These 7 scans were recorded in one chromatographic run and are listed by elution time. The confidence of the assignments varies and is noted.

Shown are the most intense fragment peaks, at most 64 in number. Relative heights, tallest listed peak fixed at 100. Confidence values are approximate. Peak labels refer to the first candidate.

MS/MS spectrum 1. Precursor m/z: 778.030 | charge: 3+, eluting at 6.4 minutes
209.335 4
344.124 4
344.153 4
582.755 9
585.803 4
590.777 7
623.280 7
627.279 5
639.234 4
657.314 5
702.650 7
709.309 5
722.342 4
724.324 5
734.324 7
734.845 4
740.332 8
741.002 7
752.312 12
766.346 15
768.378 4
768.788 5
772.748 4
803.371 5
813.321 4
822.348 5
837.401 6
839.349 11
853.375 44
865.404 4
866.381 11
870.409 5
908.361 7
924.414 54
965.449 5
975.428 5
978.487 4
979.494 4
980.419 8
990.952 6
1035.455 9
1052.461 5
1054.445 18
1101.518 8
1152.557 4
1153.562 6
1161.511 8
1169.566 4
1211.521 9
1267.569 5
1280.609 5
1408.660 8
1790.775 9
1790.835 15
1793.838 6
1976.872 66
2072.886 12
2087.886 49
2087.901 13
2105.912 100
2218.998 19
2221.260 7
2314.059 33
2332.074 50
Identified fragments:
766.346,y7
853.375,y8
924.414,y9
1052.461,y10
590.777,y11++
1267.569,y12
1976.872,y19
2105.912,y20
2218.998,y21
740.332,y21+++
657.314,b6
865.404,b8
978.487,b9
1152.557,b11
1280.609,b12
1408.660,b13
1035.455,y10-NH3
980.419,y19-NH3++
2087.901,y20-H2O
803.371,b16-H2O++
2332.074,p
979.494,b9 isotope
1153.562,b11 isotope
Top candidate: LLEGEDAHLSSQQASGQSYSS[-18.0106]R
Match probability: 30%
Alternative assignments: LLEGEDAHLSSQQASGQS[-18.0106]YSSR - 30%; LLEGEDAHLSSQQASGQSYS[-18.0106]SR - 30%
Source protein: Keratin, type I cytoskeletal 16 (KRT16, P08779); Taxon: Homo sapiens

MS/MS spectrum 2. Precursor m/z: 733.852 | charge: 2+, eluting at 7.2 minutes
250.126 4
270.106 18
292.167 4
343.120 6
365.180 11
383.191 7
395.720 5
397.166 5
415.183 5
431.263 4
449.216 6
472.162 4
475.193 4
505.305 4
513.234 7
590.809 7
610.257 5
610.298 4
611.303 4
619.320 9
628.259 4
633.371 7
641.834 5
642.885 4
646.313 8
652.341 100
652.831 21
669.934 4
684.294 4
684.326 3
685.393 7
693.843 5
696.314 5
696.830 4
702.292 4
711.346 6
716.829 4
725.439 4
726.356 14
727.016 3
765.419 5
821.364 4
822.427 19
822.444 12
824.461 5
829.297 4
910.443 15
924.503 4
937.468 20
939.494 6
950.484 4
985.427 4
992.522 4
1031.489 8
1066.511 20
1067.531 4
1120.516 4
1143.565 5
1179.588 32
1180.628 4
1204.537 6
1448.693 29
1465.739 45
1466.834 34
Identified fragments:
652.341,y6
765.419,y7
822.444,y8
937.468,y9
1066.511,y10
1179.588,y11
702.292,b6
270.106,b2-H2O
383.191,b3-H2O
415.183,int(LEDG)
449.216,int(PVHD)
Top candidate: [+57.0215]-ETLEDGLPVHDGK
Match probability: 65%
Alternative assignments: E[+57.0215]TLEDGLPVHDGK - 5%

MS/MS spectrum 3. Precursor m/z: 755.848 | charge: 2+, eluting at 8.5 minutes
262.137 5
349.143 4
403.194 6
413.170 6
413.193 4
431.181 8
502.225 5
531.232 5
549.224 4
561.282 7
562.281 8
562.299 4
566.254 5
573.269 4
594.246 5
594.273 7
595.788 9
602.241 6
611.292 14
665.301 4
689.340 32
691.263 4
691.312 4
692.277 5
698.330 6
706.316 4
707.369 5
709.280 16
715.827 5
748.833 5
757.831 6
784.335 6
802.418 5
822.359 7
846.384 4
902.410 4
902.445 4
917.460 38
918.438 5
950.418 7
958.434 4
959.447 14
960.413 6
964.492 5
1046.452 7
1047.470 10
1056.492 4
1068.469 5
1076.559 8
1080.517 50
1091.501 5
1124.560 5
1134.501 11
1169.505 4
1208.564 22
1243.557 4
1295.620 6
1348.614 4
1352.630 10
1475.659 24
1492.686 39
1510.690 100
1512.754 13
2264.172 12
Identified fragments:
262.137,y2
561.282,y5
689.340,y6
802.418,y7
917.460,y8
1080.517,y9
1208.564,y10
1295.620,y11
1352.630,y12
431.181,b4
594.246,b5
709.280,b6
822.359,b7
950.418,b8
595.788,y10-H2O++
413.170,b4-H2O
691.263,b6-H2O
403.194,a4
566.254,a5
1510.690,p
Top candidate: [+57.0215]-TGSQYDIQDAIDK
Match probability: 80%
Alternative assignments: none in contention

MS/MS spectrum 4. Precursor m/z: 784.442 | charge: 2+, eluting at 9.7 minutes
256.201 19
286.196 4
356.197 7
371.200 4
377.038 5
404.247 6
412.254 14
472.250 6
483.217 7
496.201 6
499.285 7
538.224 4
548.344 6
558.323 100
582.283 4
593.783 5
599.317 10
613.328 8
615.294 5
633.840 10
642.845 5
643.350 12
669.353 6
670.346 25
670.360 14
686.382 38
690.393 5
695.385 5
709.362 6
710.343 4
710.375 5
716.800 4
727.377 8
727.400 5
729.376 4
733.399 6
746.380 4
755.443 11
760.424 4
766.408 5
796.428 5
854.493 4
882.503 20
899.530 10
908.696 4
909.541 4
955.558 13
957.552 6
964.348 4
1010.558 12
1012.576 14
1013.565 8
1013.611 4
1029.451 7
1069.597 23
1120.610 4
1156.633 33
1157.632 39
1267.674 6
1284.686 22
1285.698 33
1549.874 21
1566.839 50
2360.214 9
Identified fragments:
404.247,y4
558.323,y6
686.382,y7
955.558,y10
1012.576,y11
1069.597,y12
1156.633,y13
1284.686,y14
642.845,y14++
412.254,b3
499.285,b4
613.328,b6
670.346,b7
882.503,b9
1010.558,b10
669.353,y7-NH3
1267.674,y14-NH3
633.840,y14-H2O++
690.393,y15-H2O++
766.408,b8-NH3
256.201,a2
1157.632,y13 isotope
1285.698,y14 isotope
Top candidate: [+57.0215]-LLQSGGGLVQPGGSLK
Match probability: 70%
Alternative assignments: none in contention

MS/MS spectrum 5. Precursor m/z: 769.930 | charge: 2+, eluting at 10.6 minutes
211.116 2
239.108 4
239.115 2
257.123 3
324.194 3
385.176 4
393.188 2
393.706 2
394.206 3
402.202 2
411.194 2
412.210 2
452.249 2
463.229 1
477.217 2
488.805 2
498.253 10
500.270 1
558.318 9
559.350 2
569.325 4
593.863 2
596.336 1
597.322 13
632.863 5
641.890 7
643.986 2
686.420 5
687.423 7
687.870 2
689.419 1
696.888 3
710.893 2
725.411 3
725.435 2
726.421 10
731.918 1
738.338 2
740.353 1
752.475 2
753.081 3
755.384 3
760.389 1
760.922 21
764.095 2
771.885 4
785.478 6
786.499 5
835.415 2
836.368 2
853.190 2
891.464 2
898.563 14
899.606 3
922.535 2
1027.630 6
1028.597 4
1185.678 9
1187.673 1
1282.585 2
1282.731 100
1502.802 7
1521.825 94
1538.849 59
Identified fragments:
558.318,y6
686.420,y7
785.478,y8
898.563,y9
1027.630,y10
1185.678,y12
1282.731,y13
257.123,b2
411.194,b4
696.888,b14++
632.863,y13-H2O++
239.115,b2-H2O
393.188,b4-H2O
835.415,b8-H2O
687.870,b14-H2O++
760.922,p-H2O++
1538.849,p
498.253,int(PGTEL)
597.322,int(PGTELV)
Top candidate: QQPGTELVKPGASVK
Match probability: 99%
Alternative assignments: none in contention
Molecular formula: C67H115N19O22; Calculated monoisotopic mass: 1537.8464 Da; Intensity explained: 56%; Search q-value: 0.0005

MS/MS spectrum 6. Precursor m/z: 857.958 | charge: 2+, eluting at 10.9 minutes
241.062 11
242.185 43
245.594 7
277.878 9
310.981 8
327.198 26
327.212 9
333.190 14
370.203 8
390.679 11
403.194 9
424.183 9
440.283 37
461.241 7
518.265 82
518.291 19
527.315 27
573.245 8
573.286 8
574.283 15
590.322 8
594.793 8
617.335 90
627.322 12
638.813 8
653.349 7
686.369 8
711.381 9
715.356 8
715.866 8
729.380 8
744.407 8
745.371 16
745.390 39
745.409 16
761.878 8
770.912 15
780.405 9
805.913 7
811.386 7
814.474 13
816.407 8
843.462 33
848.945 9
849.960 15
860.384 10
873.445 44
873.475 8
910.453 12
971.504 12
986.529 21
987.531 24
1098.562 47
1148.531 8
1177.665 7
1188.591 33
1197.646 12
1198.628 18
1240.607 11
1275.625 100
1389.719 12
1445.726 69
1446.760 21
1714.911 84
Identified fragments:
333.190,y3
461.241,y5
518.265,y6
617.335,y7
745.390,y8
873.445,y9
986.529,y10
1188.591,y12
594.793,y12++
1275.625,y13
1445.726,y15
327.198,b3
440.283,b4
527.315,b5
729.380,b7
1098.562,b10
1197.646,b11
770.912,y16-H2O++
242.185,a2
848.945,p-H2O++
987.531,y10 isotope
Top candidate: [+57.0215]-VIGLSSDLQQVGGASAR
Match probability: 75%
Alternative assignments: none in contention

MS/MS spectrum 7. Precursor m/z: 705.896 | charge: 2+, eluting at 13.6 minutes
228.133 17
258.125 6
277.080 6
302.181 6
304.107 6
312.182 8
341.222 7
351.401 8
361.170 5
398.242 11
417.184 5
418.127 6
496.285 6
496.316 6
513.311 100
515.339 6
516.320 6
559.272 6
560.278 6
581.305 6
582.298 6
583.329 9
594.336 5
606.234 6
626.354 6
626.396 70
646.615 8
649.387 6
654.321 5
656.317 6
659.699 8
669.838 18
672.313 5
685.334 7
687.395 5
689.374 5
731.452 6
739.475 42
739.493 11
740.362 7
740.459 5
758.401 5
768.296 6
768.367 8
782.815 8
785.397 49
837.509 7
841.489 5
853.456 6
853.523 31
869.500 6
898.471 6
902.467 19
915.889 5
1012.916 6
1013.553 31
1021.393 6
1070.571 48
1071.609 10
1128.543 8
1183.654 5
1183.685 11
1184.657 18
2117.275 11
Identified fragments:
513.311,y4
626.396,y5
739.475,y6
853.523,y7
1013.553,y8
1070.571,y9
1183.654,y10
228.133,b2
341.222,b3
398.242,b4
672.313,b6
785.397,b7
898.471,b8
496.285,y4-NH3
768.367,b7-NH3
Top candidate: [+57.0215]-GLLGC[+57.0215]NIIPLQR
Match probability: 70%
Alternative assignments: none in contention

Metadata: Source organism: Mus musculus. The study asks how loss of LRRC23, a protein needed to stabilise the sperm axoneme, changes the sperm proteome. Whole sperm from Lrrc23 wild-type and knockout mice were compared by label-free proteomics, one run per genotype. The sample: material: sperm; genotype: Lrrc23 knockout; extract: urea lysate, trypsin digest. The digestion used trypsin. Data were collected on timsTOF Pro.